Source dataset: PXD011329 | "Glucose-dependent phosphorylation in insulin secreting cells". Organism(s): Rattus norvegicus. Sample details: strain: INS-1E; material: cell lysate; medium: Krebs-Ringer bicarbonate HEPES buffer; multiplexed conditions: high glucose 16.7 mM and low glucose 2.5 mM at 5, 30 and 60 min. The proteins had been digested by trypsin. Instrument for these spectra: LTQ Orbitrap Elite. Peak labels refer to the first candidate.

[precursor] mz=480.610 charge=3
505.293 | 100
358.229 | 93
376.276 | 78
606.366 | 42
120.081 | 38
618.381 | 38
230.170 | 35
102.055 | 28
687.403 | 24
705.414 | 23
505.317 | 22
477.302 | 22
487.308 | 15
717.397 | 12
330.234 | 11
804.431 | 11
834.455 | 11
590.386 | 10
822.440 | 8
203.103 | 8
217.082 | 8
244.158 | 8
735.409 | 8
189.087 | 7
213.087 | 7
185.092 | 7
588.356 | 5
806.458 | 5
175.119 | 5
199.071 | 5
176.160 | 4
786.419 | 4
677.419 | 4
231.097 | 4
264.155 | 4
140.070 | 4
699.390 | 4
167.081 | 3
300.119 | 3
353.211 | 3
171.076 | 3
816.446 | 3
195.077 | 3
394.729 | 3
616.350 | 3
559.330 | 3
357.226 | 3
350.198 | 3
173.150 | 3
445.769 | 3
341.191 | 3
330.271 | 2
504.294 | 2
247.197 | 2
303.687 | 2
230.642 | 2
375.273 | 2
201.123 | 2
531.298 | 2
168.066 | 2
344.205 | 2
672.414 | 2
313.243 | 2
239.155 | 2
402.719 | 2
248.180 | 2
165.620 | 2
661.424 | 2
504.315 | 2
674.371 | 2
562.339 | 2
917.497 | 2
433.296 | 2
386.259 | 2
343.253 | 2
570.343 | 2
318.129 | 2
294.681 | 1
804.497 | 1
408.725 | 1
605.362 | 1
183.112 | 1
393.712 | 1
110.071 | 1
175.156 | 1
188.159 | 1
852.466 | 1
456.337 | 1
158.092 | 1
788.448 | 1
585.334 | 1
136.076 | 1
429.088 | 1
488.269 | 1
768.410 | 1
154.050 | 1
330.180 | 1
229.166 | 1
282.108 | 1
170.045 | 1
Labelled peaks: b2 505.293, b1 358.229, y1 376.276, y3 606.366, imm F 120.081, b3 618.381, tag ion 230.170, imm E 102.055, b4-H2O 687.403, b4 705.414, y2 505.317, a2 477.302, y2-H2O 487.308, y4-H2O 717.397, a1 330.234, y5-H2O 804.431, b5 834.455, a3 590.386, y5 822.440, int ET-CO 203.103, int SE 217.082, y2-H2O^2 244.158, y4 735.409, int SE-CO 189.087, int ET-H2O 213.087, y3-H2O 588.356, a5 806.458, int SE-H2O 199.071, a4 677.419, int ET 231.097, int SET-H2O 300.119, b5-H2O 816.446, y3^2 303.687, int LS 201.123, y5-H2O^2 402.719, b6-H2O 917.497, int SET 318.129, y3-H2O^2 294.681, int LS-H2O 183.112, b2-NH3 488.269
Sequence: (+229.16)-QFLSETEK(+229.16) [99%]
Molecular formula: C59[13C]8H108N12[15N]2O20
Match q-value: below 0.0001
Protein: Ubiquitin carboxyl-terminal hydrolase isozyme L1 (Uchl1, Q00981)
Taxon: Rattus norvegicus